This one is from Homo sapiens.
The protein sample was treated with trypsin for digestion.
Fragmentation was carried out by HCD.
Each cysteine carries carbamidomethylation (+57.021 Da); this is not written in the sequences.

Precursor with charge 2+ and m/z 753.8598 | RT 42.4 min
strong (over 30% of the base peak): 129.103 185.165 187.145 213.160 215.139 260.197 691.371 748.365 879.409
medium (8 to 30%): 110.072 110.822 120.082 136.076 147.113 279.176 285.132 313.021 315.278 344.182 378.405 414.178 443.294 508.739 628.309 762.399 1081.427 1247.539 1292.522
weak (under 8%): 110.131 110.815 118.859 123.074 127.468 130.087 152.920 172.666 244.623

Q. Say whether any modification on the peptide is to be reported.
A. No, there is none to report.

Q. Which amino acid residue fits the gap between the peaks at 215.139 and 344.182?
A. Observed 129.043, residue mass 129.043, matched to glutamate (E).

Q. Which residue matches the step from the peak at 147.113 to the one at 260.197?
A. A difference of 113.084 is observed; it matches leucine or isoleucine (L/I), residue mass 113.084.

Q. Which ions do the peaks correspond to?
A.
ion	m/z
y1 +K	147.113
y2 +L	260.197
y7	748.365
y8 +M	879.409
y9++ +H	508.739
b2 +TI	215.139
b3 +E	344.182
b5 +FH	628.309
y1-H2O	129.103
y1-NH3	130.087
a2	187.145
internal FH	285.132
internal EFH	414.178
imm(H)	110.072
imm(F)	120.082

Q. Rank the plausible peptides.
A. TIEFHMGGNMELK
Reliability: near certain, 99%

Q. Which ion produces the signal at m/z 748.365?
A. m/z 748.365: y7, the last 7 residues (GGNMELK), charge 1+.

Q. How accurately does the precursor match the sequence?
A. Theoretical m/z = 753.8576, thus error = +2.9 ppm.

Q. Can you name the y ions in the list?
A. y1, y2, y7, y8 and y9.

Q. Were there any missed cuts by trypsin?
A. No, none.